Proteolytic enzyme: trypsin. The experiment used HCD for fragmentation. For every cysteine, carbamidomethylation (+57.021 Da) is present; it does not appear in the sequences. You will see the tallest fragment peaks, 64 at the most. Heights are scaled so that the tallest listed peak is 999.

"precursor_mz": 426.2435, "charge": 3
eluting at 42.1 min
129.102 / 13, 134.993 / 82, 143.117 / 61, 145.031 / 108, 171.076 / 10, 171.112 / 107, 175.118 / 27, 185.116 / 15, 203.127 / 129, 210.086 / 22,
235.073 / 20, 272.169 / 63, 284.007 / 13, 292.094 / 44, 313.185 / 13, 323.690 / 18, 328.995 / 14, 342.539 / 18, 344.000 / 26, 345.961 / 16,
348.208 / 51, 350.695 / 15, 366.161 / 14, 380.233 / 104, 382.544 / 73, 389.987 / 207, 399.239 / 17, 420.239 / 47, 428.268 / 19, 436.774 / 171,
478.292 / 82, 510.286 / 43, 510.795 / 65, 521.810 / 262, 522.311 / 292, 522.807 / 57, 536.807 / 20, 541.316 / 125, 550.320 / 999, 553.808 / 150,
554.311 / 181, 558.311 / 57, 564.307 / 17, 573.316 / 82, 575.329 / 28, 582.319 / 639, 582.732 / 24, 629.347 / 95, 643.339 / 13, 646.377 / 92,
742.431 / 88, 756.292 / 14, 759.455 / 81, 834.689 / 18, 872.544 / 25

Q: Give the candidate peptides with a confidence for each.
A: LGSM(ox)ILAFRPR [confident]

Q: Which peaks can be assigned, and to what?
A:
a2 143.117
b2 171.112
y1 175.118
y2 272.169
internal GSM(ox) 292.094
y5++ 323.690
y6++ 380.233
precursor-H2O+++ 420.239
y3 428.268
y7++ 436.774
y8-CH4SO++ 478.292
y8++ 510.286
y9-CH4SO++ 521.810
y9-CH4SO++ isotope 522.311
y10-CH4SO++ 550.320
y9++ 553.808
y9++ isotope 554.311
y4-NH3 558.311
y10-H2O++ 573.316
y4 575.329
y10++ 582.319
y5-NH3 629.347
y5 646.377
y6-NH3 742.431
y6 759.455
y7 872.544

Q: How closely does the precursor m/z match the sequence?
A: Error in ppm: -2.7 (calculated m/z 426.2447).

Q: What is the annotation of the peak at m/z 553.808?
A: The peak at m/z 553.808 is the ion y9++, which here means the last 9 residues (SMILAFRPR), charge 2+.